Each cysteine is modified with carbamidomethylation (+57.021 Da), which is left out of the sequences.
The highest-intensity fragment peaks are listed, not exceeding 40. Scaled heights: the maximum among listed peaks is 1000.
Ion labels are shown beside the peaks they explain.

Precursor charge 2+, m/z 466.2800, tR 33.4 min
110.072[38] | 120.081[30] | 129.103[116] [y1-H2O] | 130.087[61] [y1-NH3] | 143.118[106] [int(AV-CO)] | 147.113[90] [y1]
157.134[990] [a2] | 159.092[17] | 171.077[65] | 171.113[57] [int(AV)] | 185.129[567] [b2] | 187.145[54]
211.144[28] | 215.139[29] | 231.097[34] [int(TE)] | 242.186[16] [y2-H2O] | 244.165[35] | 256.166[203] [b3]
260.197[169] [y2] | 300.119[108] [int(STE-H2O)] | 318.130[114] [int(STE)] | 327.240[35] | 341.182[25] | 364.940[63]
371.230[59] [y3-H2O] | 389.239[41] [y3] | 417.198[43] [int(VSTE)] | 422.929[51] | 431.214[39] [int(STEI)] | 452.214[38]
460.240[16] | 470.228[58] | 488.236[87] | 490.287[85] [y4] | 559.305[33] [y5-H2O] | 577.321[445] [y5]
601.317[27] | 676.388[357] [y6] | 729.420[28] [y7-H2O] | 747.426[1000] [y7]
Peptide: ALAVSTEIK
Estimated probability: 90%
Modified residues: none | Calculated mass: 930.5386 Da | Mass error: +7.3 ppm | Protein: NAD-capped RNA hydrolase NUDT12 (NUDT12, Q9BQG2) | Taxon: Homo sapiens | Neutral mass: 930.545 Da | Residues whose order the peaks leave open: A1-L2

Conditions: The sample originates from Homo sapiens. Fragmentation method: HCD.